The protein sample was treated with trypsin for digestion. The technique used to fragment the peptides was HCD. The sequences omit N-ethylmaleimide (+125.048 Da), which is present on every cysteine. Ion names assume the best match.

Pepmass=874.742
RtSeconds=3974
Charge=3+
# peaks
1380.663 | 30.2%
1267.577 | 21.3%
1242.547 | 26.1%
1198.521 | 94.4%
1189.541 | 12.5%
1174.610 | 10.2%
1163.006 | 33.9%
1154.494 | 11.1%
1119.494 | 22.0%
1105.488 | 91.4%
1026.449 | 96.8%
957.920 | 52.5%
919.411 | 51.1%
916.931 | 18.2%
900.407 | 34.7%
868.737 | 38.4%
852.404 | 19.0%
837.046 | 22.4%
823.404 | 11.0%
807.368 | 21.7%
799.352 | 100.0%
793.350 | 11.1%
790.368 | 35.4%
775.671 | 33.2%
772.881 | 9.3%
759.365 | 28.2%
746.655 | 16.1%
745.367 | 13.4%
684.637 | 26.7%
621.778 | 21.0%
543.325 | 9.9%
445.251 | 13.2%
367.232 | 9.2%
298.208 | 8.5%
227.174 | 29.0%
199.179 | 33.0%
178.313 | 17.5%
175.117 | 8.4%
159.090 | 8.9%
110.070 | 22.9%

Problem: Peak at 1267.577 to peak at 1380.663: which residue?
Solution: The distance between the peaks is 113.086, which fits the residue mass of leucine or isoleucine (L/I), 113.084.

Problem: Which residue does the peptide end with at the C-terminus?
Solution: R (arginine).

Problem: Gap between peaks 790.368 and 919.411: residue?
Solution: It works out to 129.043, which fits glutamate (E) (residue mass 129.043).

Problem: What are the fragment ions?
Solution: 110.070 = immonium H, 159.090 = immonium W, 175.117 = y1, 199.179 = a2, 227.174 = b2, 298.208 = b3, 367.232 = b4-H2O, 445.251 = y4, 621.778 = y10²⁺, 759.365 = b13²⁺, 775.671 = y19³⁺, 790.368 = y7, 799.352 = y20³⁺, 807.368 = y14²⁺, 823.404 = b7, 837.046 = y21³⁺, 852.404 = b14²⁺, 868.737 = p-H2O³⁺, 900.407 = y15²⁺, 916.931 = b15²⁺, 919.411 = y8, 957.920 = y16²⁺, 1026.449 = y17²⁺, 1105.488 = y9, 1119.494 = y18²⁺, 1154.494 = y19-NH3²⁺, 1163.006 = y19²⁺, 1198.521 = y20²⁺, 1242.547 = y10, 1267.577 = b11, 1380.663 = b12

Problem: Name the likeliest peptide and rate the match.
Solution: IIASWHDWSGNLHWESEEAAQR (0.99)